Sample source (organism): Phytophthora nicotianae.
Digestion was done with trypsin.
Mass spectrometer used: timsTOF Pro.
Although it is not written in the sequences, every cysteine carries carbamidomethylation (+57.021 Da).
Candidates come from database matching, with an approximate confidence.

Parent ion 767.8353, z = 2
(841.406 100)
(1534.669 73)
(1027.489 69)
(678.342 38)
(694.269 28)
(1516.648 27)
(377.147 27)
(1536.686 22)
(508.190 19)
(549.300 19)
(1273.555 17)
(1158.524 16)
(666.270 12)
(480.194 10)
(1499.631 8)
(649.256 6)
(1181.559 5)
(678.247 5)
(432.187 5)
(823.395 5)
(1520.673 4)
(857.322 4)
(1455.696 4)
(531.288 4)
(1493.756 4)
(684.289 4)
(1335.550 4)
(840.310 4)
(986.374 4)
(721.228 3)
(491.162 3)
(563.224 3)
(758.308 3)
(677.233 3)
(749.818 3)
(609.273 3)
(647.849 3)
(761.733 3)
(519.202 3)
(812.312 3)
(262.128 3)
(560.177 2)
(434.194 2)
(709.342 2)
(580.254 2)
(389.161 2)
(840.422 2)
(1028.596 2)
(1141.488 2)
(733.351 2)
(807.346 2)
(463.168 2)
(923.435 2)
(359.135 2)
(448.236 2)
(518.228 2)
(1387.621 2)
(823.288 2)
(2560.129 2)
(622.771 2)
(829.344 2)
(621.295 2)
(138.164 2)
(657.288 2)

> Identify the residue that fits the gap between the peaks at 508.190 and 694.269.
The separation is 186.079, consistent with tryptophan (W) at residue mass 186.079.

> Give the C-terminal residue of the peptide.
Arginine [R].

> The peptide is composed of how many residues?
Residue count: 12.

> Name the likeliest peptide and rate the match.
FNDMWYQ[Deamidated]TSVSR (0.99)

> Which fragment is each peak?
b3-18 (359.135), b3 (377.147), a4 (480.194), b4-17 (491.162), b4 (508.190), y5-18 (531.288), y5 (549.300), a5 (666.270), b5-17 (677.233), y6 (678.342), b5 (694.269), y7-18 (823.395), b6-17 (840.310), y7 (841.406), b6 (857.322), b7 (986.374), y8 (1027.489), y9-17 (1141.488), y9 (1158.524), y10 (1273.555), precursor (1534.669)

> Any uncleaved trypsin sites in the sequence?
Count: 0.

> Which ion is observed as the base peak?
The identity of the m/z 841.406 peak is y7: the last 7 residues (YQTSVSR), charge 1+.

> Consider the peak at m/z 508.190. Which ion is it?
m/z 508.190 is identified as b4, representing the first 4 residues (FNDM), charge 1+.

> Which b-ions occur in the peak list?
b3, b4, b5, b6 and b7.